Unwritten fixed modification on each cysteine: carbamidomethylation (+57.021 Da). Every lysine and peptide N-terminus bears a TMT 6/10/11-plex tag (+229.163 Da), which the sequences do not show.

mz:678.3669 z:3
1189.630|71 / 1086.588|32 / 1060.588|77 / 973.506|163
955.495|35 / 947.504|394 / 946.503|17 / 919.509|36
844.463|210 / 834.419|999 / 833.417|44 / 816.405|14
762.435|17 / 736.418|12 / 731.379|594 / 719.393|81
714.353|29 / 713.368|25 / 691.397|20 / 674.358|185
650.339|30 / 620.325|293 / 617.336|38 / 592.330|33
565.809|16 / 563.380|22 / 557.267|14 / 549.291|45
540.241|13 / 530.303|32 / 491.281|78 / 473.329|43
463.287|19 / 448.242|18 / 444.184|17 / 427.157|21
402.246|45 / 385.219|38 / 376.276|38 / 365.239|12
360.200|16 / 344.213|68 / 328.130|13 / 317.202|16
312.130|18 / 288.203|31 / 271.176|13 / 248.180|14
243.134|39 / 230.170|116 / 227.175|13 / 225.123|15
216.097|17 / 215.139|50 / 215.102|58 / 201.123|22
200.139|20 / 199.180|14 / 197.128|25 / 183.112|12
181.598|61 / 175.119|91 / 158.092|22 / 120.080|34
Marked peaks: {"175.119": "y1", "288.203": "y2", "402.246": "y3", "530.303": "y4", "617.336": "y5", "674.358": "y6", "731.379": "y7", "844.463": "y8", "973.506": "y9", "1086.588": "y10", "344.213": "b1", "491.281": "b2", "620.325": "b3", "719.393": "b4", "834.419": "b5", "947.504": "b6", "1060.588": "b7", "1189.630": "b8", "158.092": "y1-NH3", "271.176": "y2-NH3", "385.219": "y3-NH3", "713.368": "y7-H2O", "714.353": "y7-NH3", "955.495": "y9-H2O", "816.405": "b5-H2O", "463.287": "a2", "592.330": "a3", "691.397": "a4", "919.509": "a6", "199.180": "int LL-CO", "215.102": "int VD", "215.139": "int LE-CO", "216.097": "int SQ", "225.123": "int LE-H2O", "227.175": "int LL", "243.134": "int LE", "120.080": "imm F", "230.170": "whole tag"}
Assignment: NFEVDLLEIGGSQNLR
ID confidence: 99%
Alternative assignments: none
PTMs: only the fixed ones
Monoisotopic mass: 2032.0792 Da
Bond coverage: 15 of 15
Neutral mass: 2032.079 Da
Residues whose order the peaks leave open: none

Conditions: The sample under study is from Rattus norvegicus. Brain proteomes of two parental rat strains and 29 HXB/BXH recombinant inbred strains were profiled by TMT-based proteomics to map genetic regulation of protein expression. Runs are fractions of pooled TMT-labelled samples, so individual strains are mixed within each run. The sample: material: whole brain. Cleaved with trypsin. The measurements used Orbitrap Fusion as the mass spectrometer and HCD for fragmentation.